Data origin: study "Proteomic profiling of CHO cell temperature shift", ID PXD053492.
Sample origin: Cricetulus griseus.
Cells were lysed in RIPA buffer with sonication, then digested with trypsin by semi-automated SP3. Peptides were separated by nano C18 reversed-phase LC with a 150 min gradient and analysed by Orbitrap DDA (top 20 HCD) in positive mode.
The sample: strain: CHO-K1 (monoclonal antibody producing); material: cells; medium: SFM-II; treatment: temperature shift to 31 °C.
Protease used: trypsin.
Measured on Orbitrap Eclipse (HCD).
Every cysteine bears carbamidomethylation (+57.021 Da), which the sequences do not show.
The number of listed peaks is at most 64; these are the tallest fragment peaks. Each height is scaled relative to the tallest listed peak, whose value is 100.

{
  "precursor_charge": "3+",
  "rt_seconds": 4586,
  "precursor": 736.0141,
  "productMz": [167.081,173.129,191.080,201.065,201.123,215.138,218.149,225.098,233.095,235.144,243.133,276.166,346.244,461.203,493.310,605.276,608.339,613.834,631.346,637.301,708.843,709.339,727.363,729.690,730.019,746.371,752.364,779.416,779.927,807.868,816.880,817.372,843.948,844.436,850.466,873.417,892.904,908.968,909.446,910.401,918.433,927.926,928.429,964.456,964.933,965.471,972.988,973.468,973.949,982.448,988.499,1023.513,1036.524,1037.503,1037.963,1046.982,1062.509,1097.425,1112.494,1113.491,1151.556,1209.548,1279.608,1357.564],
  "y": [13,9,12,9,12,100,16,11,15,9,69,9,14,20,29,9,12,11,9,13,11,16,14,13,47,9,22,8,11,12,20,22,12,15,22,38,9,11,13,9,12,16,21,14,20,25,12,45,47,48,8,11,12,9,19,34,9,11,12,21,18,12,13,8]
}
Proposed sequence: IEW[+31.9898]LESHQDADIEDFKAK (0.90)
Bond coverage: 14 of 17
Observed mass: 2205.020 Da
Residues the ladder does not order: A10-D11, I12-E13, A17-K18
Peak annotations:
201.123 y(2)-17
215.138 a(2)
218.149 y(2)
225.098 internal SH
243.133 b(2)
346.244 y(3)
461.203 b(3)
493.310 y(4)
608.339 y(5)
708.843 y(12)^2
709.339 y(12)^2 M+1
730.019 precursor-18^3
752.364 y(13)^2
807.868 y(14)-18^2
816.880 y(14)^2
850.466 y(7)
873.417 y(15)^2
973.468 y(16)-18^2
973.949 y(16)-17^2
982.448 y(16)^2
1036.524 y(9)
1037.963 y(17)-18^2
1046.982 y(17)^2
1151.556 y(10)
1279.608 y(11)